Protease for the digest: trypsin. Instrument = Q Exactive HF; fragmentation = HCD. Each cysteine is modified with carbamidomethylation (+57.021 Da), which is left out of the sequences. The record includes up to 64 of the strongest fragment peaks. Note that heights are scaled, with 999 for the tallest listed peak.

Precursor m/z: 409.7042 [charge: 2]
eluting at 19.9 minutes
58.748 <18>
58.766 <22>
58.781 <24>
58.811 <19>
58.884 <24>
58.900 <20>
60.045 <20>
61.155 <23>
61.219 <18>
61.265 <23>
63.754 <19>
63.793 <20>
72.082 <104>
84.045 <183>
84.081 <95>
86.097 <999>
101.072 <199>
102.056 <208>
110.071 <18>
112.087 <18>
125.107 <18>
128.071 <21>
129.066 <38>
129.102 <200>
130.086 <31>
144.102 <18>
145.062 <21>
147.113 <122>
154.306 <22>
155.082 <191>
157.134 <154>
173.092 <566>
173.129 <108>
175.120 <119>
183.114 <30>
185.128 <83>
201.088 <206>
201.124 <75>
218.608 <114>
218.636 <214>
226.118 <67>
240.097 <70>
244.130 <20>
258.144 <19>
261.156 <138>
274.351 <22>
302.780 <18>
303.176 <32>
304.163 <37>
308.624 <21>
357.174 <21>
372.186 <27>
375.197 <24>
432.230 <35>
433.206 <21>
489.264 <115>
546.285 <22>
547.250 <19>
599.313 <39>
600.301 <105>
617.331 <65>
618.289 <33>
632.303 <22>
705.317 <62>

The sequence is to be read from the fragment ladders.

Taking the precursor at m/z 409.7042 with its charge of 2+, we get a neutral mass of 817.394 Da.

y ladder (C-terminus first), start = water + proton (19.018):
y1 175.120: +156.102 = R
y2 303.176: +128.056 = Q
y4 547.250: +244.074 = a gap consistent with D + E, or M(+15.99) + P
y5 618.289: +71.039 = A
y6 705.317: +87.028 = S
Remainder from the last y ion to MH+: 113.08 = L/I

What the steps support is LSA{244.074}QR; they leave the rest open. L = Leu or Ile.

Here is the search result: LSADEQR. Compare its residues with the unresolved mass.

Gap 244.074 -> DE (244.070)
Calculated mass 817.393 Da; observed 817.394 Da.

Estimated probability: 95%
Peak identities: 60.05 [imm. S], 84.05 [imm. E-H2O], 86.10 [imm. L/I], 101.07 [imm. Q], 102.06 [imm. E], 112.09 [imm. R-NH3], 173.13 [a2], 175.12 [y1], 183.11 [b2-H2O], 201.12 [b2], 303.18 [y2], 547.25 [y4], 618.29 [y5], 705.32 [y6]